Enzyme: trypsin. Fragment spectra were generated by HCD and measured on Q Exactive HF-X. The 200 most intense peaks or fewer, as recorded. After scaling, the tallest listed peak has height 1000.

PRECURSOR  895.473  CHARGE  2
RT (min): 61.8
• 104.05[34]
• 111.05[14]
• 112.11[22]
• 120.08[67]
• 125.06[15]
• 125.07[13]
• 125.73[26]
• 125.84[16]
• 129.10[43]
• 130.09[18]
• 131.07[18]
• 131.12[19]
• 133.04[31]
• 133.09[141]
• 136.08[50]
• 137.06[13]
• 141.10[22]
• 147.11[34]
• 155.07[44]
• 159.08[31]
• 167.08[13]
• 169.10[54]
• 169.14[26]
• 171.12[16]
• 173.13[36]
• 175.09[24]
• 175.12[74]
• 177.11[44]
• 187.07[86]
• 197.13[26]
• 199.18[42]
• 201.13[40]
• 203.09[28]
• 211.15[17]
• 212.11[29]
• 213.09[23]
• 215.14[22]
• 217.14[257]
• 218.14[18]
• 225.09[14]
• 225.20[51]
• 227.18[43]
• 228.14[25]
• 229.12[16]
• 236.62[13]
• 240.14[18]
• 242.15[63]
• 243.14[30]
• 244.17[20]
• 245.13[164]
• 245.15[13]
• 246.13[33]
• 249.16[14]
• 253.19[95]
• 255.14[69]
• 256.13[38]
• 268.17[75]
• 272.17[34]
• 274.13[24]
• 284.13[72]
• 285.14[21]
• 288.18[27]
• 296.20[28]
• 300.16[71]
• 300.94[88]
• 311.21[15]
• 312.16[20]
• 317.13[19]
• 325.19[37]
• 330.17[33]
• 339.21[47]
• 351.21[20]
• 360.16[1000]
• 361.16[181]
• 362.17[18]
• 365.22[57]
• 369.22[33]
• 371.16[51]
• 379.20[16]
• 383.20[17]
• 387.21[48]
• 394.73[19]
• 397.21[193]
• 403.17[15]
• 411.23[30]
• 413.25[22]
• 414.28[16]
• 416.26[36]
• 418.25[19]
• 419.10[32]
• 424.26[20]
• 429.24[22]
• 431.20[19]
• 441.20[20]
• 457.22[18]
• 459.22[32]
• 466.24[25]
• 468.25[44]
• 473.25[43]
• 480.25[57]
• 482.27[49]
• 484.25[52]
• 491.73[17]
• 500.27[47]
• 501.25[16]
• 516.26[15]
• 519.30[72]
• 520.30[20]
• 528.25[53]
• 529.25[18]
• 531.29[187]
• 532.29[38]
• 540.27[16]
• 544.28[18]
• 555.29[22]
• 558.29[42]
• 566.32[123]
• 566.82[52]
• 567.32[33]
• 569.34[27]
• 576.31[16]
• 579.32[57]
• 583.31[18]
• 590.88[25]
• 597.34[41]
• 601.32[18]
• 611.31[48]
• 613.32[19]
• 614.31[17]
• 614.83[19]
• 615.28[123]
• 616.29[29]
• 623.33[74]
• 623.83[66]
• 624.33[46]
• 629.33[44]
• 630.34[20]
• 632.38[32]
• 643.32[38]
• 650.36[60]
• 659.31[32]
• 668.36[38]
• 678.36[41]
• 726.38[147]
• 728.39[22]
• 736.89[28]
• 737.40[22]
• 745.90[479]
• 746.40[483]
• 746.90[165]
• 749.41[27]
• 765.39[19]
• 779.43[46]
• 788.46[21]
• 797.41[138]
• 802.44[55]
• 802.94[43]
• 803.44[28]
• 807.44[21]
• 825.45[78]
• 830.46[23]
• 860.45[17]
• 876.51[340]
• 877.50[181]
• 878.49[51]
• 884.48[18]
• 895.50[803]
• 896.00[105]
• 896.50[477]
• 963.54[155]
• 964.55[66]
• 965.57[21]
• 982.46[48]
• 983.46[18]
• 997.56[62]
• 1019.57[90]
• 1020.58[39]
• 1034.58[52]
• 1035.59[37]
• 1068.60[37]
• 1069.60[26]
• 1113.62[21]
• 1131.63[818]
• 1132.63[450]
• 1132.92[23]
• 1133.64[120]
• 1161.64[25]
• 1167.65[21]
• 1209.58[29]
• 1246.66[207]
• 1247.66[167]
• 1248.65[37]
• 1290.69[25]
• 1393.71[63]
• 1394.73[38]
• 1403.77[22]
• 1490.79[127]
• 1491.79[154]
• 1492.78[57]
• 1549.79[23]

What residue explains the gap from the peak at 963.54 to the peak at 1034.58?
Observed difference: 71.04. Matching residue: alanine (A). Residue mass: 71.04.

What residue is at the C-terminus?
Arginine, i.e. R.

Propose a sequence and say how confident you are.
N[+0.9840]AIPFDPASPFITSGVR
Probability: 98%

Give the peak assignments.
175.12,y1
418.25,y4
519.30,y5
632.38,y6
876.51,y8
963.54,y9
482.27,y9^2
1034.58,y10
1131.63,y11
566.32,y11^2
1246.66,y12
1490.79,y14
745.90,y14^2
802.44,y15^2
187.07,b2
300.16,b3
397.21,b4
544.28,b5
659.31,b6
1113.62,y11-H2O
614.83,y12-H2O^2
736.89,y14-H2O^2
379.20,b4-H2O
159.08,a2
272.17,a3
369.22,a4
256.13,int PAS
360.16,int PFD
371.16,int DPAS
457.22,int PFDP
473.25,int IPFD
528.25,int PFDPA
615.28,int PFDPAS
120.08,immonium F
361.16,int PFD 13C
362.17,int PFD 13C2
520.30,y5 13C
529.25,int PFDPA 13C
566.82,y11^2 13C
567.32,y11^2 13C2
616.29,int PFDPAS 13C
737.40,y14-H2O^2 13C
746.40,y14^2 13C
746.90,y14^2 13C2
802.94,y15^2 13C
803.44,y15^2 13C2
964.55,y9 13C
1035.59,y10 13C
1132.63,y11 13C
1133.64,y11 13C2
1247.66,y12 13C
1491.79,y14 13C

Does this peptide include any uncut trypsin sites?
No missed sites.

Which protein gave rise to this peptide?
Serine hydroxymethyltransferase (glyA, A0A1D2KDI9, Brochothrix thermosphacta), residues 341 to 357.

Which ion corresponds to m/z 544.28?
m/z 544.28 is labelled b5, which refers to the first 5 residues (NAIPF), charge 1+.

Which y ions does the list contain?
y1, y4, y5, y6, y8, y9, y10, y11, y12, y14 and y15.